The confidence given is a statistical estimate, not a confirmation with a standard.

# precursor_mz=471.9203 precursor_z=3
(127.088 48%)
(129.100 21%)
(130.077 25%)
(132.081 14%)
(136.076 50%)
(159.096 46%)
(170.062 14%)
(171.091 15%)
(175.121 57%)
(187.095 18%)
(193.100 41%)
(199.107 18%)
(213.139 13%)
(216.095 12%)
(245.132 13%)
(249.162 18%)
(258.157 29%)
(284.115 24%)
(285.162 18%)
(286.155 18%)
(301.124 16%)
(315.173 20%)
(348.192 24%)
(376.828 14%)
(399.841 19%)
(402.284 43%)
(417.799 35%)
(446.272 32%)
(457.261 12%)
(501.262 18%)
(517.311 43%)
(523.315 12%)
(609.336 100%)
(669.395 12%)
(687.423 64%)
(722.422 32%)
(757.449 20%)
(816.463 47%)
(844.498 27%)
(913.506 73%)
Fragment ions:
ion	m/z
y1 +R	175.12
y3 +VK	402.28
y4 +D	517.31
y6 +GI	687.42
y7 +E	816.46
y8 +P	913.51
y8(2+)	457.26
b2 +VW	286.16
y6-H2O	669.40
a2	258.16
First choice: VWNTPEGIDVKR (firm)
PTMs: none
Error: -1.5 ppm
Explained intensity: 34%
Cleavages seen: 7 of 11
Protein: methylmalonyl-CoA mutase (Cgl1529, Q8NQA9)
Residues: 29-40
Residues whose order the peaks leave open: V1-W2, N3-T4, G7-I8, V10-K11

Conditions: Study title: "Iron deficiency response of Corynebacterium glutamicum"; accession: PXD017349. Sample organism: Corynebacterium glutamicum ATCC 13032. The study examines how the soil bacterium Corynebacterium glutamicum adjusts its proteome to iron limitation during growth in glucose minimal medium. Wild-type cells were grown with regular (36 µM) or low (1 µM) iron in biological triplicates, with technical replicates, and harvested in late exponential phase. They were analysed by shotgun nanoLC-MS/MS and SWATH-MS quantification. The sample: strain: ATCC 13032; genotype: wild type; material: cells; medium: glucose minimal medium; time: late exponential phase; treatment: regular iron; dose: 36 µM iron. Protease for the digest: trypsin. Spectrometer: TripleTOF 6600.